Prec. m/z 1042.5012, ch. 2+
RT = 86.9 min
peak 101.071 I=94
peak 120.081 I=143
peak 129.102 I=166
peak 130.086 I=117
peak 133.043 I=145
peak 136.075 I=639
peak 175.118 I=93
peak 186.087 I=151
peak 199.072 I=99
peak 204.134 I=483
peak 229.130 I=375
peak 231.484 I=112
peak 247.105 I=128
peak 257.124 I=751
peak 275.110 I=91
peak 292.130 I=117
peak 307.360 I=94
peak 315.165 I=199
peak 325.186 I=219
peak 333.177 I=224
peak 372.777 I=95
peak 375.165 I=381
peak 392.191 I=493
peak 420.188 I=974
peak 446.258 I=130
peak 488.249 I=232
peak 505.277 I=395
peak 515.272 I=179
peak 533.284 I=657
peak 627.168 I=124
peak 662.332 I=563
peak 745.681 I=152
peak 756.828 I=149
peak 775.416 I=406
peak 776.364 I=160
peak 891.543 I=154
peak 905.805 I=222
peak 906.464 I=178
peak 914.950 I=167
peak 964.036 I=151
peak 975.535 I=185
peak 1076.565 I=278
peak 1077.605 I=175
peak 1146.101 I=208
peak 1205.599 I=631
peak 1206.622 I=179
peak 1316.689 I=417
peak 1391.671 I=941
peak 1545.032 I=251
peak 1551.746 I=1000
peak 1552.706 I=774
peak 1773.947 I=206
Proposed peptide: GAGAYIC(cam)GEETSLIESLEGK, 99%
Molecular formula: C88H142N22O34S; Cleavages seen: 13 of 19; Observed mass: 2082.988 Da; Residues whose order the peaks leave open: G1-G3, G8-E10, S12-L13, G19-K20
Annotated peaks:
204.134 y2 +GK
333.177 y3 +E
446.258 y4 +L
533.284 y5 +S
662.332 y6 +E
775.416 y7 +I
975.535 y9 +SL
1076.565 y10 +T
1391.671 y13 +GEE
776.364 y14^2+ +C(cam)
186.087 b3 +GAG
257.124 b4 +A
420.188 b5 +Y
129.102 y1-H2O
130.086 y1-NH3
315.165 y3-H2O
101.071 a2
229.130 a4
392.191 a5
292.130 int(GAY)
133.043 imm. C(cam)
136.075 imm. Y

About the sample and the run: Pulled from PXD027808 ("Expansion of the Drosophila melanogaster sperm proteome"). The sample comes from Drosophila melanogaster. Proteins were subjected to digestion with trypsin. Data acquired on Q Exactive.